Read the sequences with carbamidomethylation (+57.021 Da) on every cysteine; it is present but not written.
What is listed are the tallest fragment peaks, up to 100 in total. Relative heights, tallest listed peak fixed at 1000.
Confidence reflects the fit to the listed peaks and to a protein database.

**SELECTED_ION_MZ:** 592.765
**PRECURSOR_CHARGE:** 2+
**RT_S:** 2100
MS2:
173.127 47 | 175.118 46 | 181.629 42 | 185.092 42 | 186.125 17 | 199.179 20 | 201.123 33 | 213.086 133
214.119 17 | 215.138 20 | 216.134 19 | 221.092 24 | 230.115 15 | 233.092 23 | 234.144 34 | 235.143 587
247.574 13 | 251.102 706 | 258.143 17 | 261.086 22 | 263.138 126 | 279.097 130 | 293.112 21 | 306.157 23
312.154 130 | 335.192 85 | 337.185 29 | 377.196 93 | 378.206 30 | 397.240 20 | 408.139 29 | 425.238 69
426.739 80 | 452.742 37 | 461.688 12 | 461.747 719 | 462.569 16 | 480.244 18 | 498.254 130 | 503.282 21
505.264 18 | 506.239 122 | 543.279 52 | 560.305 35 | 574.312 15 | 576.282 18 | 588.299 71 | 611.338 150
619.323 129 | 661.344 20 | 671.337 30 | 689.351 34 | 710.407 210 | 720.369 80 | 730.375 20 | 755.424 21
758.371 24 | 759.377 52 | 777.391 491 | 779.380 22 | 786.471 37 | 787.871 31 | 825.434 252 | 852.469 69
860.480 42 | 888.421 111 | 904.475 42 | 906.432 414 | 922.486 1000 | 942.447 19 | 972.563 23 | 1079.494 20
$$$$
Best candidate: DYEGTLEAMR (prob. 0.99)
Molecular formula: C49H77N13O19S | Share of listed intensity explained: 33% | Bonds covered: 8 of 9 | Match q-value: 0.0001 | From protein: Myosin-3 (MYO3, P36006) | Position in protein: 272-281 | Protein's organism: Saccharomyces cerevisiae | Measured neutral mass: 1183.515 Da | Stretches of unproven order: D1-Y2
Annotated peaks:
m/z 175.118: y1
m/z 306.157: y2
m/z 377.196: y3
m/z 506.239: y4
m/z 619.323: y5
m/z 720.369: y6
m/z 777.391: y7
m/z 906.432: y8
m/z 279.097: b2
m/z 408.139: b3
m/z 759.377: y7-H2O
m/z 888.421: y8-H2O
m/z 261.086: b2-H2O
m/z 251.102: a2

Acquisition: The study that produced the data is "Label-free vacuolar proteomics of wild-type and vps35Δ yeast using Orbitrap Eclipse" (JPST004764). The sample analysed here came from Saccharomyces cerevisiae. The study asks which proteins, especially retromer cargoes, accumulate in the vacuole when the retromer subunit Vps35 is missing. Vacuoles were isolated from wild-type and vps35 deletion budding yeast grown to stationary phase and compared by label-free proteomics. Experimental condition: strain: BY4741; material: isolated vacuoles; genotype: vps35 deletion; time: stationary phase. Cleavage enzyme: trypsin. Fragmentation: HCD; instrument: Orbitrap Eclipse.